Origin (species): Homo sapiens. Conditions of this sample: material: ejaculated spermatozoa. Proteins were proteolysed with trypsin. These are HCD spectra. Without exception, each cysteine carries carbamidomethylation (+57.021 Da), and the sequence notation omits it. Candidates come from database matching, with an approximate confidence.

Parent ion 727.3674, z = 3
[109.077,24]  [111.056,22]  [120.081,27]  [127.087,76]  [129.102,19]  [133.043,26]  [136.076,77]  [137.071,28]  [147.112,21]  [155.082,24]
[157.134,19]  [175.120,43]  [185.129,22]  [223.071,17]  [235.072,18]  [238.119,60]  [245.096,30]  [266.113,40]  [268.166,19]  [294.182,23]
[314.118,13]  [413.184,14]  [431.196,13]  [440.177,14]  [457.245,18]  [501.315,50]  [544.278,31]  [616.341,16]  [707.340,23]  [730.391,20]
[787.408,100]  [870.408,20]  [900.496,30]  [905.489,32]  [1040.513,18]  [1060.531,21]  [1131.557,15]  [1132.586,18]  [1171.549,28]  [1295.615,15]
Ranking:
* LATVAPM(+15.99)SVYACLGNDAAAIR	90%
PTMs: oxidation on M7
Formula: C93H154N26O30S2
Calculated monoisotopic mass: 2179.0766 Da
Error: +1.7 ppm
Intensity explained: 41%
Bond coverage: 9 of 20
Taxon: Homo sapiens
Peak assignments: {"y1": 175.12, "y5": 501.32, "y6": 616.34, "y7": 730.39, "y9": 900.50, "y10": 1060.53, "y11": 1131.56, "b2": 185.13, "b8": 787.41, "b3-H2O": 268.17, "a2": 157.13, "int. PM(+15.99)SV": 431.20, "imm(C(cam))": 133.04, "imm(Y)": 136.08}